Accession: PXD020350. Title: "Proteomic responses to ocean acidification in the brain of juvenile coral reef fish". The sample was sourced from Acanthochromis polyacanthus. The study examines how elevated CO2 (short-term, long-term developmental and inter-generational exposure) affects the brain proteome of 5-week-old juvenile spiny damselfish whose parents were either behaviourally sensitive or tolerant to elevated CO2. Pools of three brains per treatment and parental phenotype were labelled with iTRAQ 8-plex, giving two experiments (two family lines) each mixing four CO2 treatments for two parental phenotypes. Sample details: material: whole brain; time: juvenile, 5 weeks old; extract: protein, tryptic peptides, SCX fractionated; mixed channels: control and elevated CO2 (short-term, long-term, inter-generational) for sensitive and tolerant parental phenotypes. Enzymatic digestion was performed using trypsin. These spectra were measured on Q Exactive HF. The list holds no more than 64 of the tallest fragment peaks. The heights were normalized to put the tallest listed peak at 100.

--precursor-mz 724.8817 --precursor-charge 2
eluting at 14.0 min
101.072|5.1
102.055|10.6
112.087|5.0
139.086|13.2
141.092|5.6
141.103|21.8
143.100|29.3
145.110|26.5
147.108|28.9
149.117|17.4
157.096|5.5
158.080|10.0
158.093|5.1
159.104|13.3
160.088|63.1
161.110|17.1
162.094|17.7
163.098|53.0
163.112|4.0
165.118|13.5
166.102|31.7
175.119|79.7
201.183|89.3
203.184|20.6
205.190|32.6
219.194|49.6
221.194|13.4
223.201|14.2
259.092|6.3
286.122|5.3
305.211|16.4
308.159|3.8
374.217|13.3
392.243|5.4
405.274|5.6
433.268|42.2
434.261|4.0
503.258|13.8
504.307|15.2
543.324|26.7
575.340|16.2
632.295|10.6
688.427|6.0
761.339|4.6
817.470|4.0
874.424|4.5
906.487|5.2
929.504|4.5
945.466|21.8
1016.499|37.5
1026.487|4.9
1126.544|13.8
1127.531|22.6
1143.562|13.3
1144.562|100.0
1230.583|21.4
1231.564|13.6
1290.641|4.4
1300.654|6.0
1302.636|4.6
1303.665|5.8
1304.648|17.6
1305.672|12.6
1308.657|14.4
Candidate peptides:
1. (+304.21)-QAALEEEQAR: 99%
Calculated monoisotopic mass: 1447.7574 Da | Precursor mass error: -5.9 ppm | Matched intensity: 26% | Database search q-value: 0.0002 | Neutral mass: 1447.749 Da | Order not fixed by the main ion series: Q8-A9
Matched peaks: 101.072 Imm-Q; 102.055 Imm-E; 112.087 Imm-R-NH3; 158.093 y1-NH3; 175.119 y1; 305.211 intact tag; 374.217 y3; 405.274 a1; 433.268 b1; 503.258 y4; 504.307 b2; 575.340 b3; 632.295 y5; 688.427 b4; 761.339 y6; 817.470 b5; 874.424 y7; 945.466 y8; 1016.499 y9